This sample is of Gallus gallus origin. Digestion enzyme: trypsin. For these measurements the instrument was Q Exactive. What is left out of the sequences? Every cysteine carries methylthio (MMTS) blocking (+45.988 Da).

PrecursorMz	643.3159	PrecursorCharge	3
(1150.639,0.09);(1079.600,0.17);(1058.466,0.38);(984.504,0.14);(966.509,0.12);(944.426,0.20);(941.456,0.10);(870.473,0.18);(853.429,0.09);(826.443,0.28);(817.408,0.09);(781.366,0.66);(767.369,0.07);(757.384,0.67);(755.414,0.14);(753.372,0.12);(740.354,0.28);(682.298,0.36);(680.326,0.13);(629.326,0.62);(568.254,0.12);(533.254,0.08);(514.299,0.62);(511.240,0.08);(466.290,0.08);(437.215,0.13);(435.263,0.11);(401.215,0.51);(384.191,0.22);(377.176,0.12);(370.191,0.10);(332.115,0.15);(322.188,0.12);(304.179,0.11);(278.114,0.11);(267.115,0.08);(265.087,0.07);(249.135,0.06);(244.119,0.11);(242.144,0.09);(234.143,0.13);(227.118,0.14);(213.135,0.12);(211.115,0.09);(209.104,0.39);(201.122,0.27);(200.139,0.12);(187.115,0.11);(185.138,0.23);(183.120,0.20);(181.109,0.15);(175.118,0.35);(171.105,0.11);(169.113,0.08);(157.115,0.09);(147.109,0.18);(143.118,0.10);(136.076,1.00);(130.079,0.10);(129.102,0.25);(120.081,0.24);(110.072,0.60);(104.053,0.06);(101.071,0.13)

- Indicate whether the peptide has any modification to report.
  Negative.

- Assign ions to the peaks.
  [(175.118, "y1"), (401.215, "y3"), (514.299, "y4"), (629.326, "y5"), (757.384, "y6"), (870.473, "y7"), (984.504, "y8"), (437.215, "b4"), (568.254, "b5"), (682.298, "b6"), (781.366, "b7"), (944.426, "b8"), (1058.466, "b9"), (384.191, "y3-NH3"), (740.354, "y6-NH3"), (370.191, "y6-H2O++"), (966.509, "y8-H2O"), (143.118, "a2"), (753.372, "a7"), (278.114, "YN internal"), (101.071, "imm Q"), (104.053, "imm M"), (110.072, "imm H"), (136.076, "imm Y")]

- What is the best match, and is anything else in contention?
  AVEHMNVYNIQDIPER - 0.99

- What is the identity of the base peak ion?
  The m/z 136.076 peak is imm Y, meaning the immonium ion of tyrosine.

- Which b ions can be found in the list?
  b4, b5, b6, b7, b8 and b9.

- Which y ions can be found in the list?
  y1, y3, y4, y5, y6, y7 and y8.